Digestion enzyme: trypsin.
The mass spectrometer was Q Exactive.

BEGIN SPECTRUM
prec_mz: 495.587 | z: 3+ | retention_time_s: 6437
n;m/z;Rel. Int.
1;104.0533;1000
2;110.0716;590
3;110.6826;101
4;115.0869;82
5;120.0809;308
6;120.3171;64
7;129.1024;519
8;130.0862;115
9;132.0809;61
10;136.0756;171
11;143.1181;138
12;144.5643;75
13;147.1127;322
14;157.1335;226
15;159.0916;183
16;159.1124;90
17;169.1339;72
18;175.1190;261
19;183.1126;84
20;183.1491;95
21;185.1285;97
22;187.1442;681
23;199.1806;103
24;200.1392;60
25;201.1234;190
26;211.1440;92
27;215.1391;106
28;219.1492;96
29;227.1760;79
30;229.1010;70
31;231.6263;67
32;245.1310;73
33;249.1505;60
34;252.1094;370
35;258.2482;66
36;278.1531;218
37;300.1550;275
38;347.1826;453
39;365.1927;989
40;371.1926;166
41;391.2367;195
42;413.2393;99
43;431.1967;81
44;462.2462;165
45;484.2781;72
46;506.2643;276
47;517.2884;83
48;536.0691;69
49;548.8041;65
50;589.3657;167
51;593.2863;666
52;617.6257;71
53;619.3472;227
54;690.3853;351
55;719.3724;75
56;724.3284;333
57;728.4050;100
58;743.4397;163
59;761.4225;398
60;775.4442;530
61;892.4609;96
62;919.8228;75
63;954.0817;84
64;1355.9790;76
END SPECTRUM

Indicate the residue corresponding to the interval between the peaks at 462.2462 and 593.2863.
Here the gap is 131.0401, a match for methionine (M) with its residue mass of 131.0405.

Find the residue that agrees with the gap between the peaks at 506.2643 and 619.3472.
Observed difference: 113.0829. Matching residue: leucine or isoleucine (L/I). Residue mass: 113.0841.

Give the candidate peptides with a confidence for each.
HNLPMMAAIDLMK 0.99

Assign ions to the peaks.
104.0533 → immonium M
110.0716 → immonium H
129.1024 → y1-H2O
130.0862 → y1-NH3
147.1127 → y1
157.1335 → internal AI-CO
183.1491 → internal LP-CO
185.1285 → internal AI
211.1440 → internal LP
229.1010 → internal PM
231.6263 → b4++
245.1310 → internal LM
252.1094 → b2
278.1531 → y2
300.1550 → internal AID
347.1826 → b3-H2O
365.1927 → b3
371.1926 → internal AAID
391.2367 → y3
413.2393 → internal AIDL
462.2462 → b4
506.2643 → y4
593.2863 → b5
619.3472 → y5
690.3853 → y6
724.3284 → b6
761.4225 → y7
892.4609 → y8

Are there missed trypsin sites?
Missed sites: 0.

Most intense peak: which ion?
It is immonium M at m/z 104.0533: the immonium ion of methionine.

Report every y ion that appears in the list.
y1, y2, y3, y4, y5, y6, y7 and y8.

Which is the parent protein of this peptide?
Ubiquinone biosynthesis monooxygenase COQ6, mitochondrial (COQ6, A0A8C4F4T4), residues 433 to 445.